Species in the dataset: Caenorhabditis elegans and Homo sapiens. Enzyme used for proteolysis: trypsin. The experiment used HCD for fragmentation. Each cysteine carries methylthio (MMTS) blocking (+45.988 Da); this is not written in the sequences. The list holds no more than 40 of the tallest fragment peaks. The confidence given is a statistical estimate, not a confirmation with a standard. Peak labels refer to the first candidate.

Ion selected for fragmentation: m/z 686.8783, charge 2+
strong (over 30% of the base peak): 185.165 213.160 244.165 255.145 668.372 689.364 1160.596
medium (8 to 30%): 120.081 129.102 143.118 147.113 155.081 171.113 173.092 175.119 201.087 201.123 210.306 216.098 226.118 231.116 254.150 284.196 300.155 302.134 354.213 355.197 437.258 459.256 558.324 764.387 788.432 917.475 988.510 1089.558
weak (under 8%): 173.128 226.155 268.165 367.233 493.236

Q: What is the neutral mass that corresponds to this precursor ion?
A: 1371.742 Da [(m/z − 1.00728) × 2].

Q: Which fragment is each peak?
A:
- y1, 147.113
- y2, 244.165
- y4, 459.256
- y5, 558.324
- y6, 689.364
- y7, 788.432
- y8, 917.475
- y9, 988.510
- y10, 1089.558
- y11, 1160.596
- b2, 213.160
- b3, 284.196
- y1-18, 129.102
- y2-18, 226.155
- y3-18, 354.213
- y3-17, 355.197
- b4-18, 367.233
- a2, 185.165
- internal AT-18, 155.081
- internal AT, 173.092
- internal AE, 201.087
- internal SQ, 216.098
- internal QP, 226.118
- internal VM, 231.116
- internal AEV, 300.155
- internal TAE, 302.134

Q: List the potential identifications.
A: VLATAEVMVSQPK (confidence 99%)